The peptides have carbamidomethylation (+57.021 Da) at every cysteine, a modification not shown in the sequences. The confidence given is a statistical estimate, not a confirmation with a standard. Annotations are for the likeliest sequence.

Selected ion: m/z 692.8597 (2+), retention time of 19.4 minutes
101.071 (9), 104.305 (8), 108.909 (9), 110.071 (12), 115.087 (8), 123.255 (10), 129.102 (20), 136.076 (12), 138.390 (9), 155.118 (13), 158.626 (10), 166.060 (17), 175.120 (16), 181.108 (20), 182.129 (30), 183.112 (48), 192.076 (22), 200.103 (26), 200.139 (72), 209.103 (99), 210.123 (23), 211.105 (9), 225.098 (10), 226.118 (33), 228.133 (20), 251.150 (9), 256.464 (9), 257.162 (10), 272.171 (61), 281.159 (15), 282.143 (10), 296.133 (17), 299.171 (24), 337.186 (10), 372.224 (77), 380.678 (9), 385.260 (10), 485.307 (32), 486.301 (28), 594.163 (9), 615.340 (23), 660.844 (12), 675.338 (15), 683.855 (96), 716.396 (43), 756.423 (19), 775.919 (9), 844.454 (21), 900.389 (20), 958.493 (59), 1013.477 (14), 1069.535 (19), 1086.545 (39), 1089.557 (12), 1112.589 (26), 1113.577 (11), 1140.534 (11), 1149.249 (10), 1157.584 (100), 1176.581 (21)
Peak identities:
m/z 175.12: y(1) +R
m/z 272.17: y(2) +P
m/z 385.26: y(3) +L
m/z 486.30: y(4) +T
m/z 615.34: y(5) +E
m/z 716.40: y(6) +T
m/z 844.45: y(7) +Q
m/z 958.49: y(8) +N
m/z 1086.55: y(9) +Q
m/z 1157.58: y(10) +A
m/z 228.13: b(2) +QV
m/z 299.17: b(3) +A
m/z 1069.54: y(9)-NH3
m/z 210.12: b(2)-H2O
m/z 211.11: b(2)-NH3
m/z 281.16: b(3)-H2O
m/z 282.14: b(3)-NH3
m/z 101.07: a(1)
m/z 200.14: a(2)
m/z 683.86: parent-H2O 2+
m/z 200.10: internal AQ
Suggested sequence: QVAQNQTETLPR
ID confidence: 99%
Elemental formula: C57H97N19O21
Calculated mass: 1383.7106 Da
Mass error: -4.2 ppm
Bonds covered: 10 of 11
Species: Aspergillus brasiliensis
Neutral mass: 1383.705 Da
Likely interfering peptide: AHSSM[Oxidation]VGVDLPQK, charge 2, m/z 692.85; its peaks: b(2) 209.10, b(3) 296.13, y(3) 372.22, y(4) 485.31, y(7) 756.42, b(9) 900.39, y(10) 1089.56, y(11) 1176.58

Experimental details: The specimen is from Aspergillus brasiliensis CBS 101740. Experimental condition: strain: CBS 101740; material: conidia; treatment: untreated control; dose: 0 J/cm2. Cleaved with trypsin. Acquired on Q Exactive HF.